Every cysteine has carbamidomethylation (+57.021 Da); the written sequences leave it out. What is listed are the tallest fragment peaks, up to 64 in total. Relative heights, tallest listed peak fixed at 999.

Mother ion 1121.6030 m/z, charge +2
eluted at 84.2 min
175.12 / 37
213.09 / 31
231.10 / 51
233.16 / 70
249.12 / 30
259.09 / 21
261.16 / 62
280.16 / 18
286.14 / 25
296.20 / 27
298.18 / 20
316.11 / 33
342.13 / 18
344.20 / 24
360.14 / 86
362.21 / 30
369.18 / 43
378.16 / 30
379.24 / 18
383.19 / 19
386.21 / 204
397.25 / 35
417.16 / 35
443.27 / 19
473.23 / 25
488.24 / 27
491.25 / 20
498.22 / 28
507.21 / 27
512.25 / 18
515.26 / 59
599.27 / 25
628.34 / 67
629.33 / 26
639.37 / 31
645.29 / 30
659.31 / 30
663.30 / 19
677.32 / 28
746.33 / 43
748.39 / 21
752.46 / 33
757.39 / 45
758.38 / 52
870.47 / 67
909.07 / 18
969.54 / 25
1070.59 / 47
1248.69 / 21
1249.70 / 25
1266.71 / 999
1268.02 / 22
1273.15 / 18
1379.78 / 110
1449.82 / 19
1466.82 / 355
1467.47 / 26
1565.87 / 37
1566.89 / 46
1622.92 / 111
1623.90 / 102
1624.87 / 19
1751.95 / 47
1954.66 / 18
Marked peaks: y1+ +R at 175.12; y3+ +PN at 386.21; y4+ +E at 515.26; y5+ +I at 628.34; y6+ +E at 757.39; y7+ +I at 870.47; y8+ +V at 969.54; y9+ +T at 1070.59; y11+ +PV at 1266.71; y12+ +I at 1379.78; y13+ +S at 1466.82; y15+ +GV at 1622.92; y16+ +E at 1751.95; b2+ +IF at 261.16; b3+ +T at 362.21; b4+ +E at 491.25; b6+ +EG at 677.32; y11-H2O+ at 1248.69; b3-H2O+ at 344.20; b4-H2O+ at 473.23; b6-H2O+ at 659.31; b7-H2O+ at 758.38; a2+ at 233.16; int TE-H2O at 213.09; int TE at 231.10; int FT at 249.12; int EE at 259.09; int SIP-H2O at 280.16; int EGV at 286.14; int SIP at 298.18; int EEG at 316.11; int TEE-H2O at 342.13; int TEE at 360.14; int FTE at 378.16; int VSIP at 397.25; int TEEG at 417.16; int FTEE at 507.21; int PVTVIE at 639.37; y11-H2O+ M+1 at 1249.70
Sequence: IFTEEGVSIPVTVIEIEPNR 0.99
Calculated mass: 2241.1893 Da | Cleavages seen: 16 of 19 | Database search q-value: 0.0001 | Observed mass: 2241.191 Da | Order not shown by the fragments: I1-F2, P10-V11, P18-N19

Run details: Enzyme: trypsin. Instrument: Q Exactive, HCD.